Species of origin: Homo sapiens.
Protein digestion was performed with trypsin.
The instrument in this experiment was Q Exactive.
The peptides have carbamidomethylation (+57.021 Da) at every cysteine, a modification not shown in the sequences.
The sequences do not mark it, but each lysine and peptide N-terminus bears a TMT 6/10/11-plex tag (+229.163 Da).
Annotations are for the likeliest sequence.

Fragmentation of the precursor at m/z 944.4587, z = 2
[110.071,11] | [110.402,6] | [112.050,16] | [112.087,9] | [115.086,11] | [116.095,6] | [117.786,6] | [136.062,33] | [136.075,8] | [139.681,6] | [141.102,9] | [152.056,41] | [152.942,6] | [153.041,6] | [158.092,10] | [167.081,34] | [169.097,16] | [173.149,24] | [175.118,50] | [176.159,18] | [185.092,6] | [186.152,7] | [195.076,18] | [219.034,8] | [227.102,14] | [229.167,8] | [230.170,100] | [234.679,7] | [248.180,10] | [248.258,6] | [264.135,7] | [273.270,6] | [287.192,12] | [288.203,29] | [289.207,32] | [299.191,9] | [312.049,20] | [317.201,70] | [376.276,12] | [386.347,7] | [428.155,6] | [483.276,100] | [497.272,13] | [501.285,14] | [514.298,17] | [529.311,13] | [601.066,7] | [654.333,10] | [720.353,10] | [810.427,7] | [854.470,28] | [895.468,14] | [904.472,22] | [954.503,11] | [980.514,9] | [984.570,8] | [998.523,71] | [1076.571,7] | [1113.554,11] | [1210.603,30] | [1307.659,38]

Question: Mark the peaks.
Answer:
112.087	imm R-NH3
141.102	internal PA-CO
158.092	y1-NH3+
167.081	internal SP-H2O
169.097	internal PA
175.118	y1+
185.092	internal SP
227.102	internal PE
230.170	whole tag
288.203	y2+
289.207	a1+
317.201	b1+
483.276	b3-H3PO4+
497.272	y4-NH3+
514.298	y4+
654.333	y13++
854.470	y8+
895.468	prec-H3PO4++
980.514	y10-H2O+
998.523	y10+
1113.554	y11+
1210.603	y12+
1307.659	y13+

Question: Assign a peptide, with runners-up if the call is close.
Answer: SPS(ph)PPDGSPAATPEIR - firm

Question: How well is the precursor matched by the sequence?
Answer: The m/z should be 944.4562 in theory, so the error is +2.7 ppm.

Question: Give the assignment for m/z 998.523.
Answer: m/z 998.523 is y10+: the last 10 residues (GSPAATPEIR), charge 1+.

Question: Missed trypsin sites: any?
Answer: Count: 0.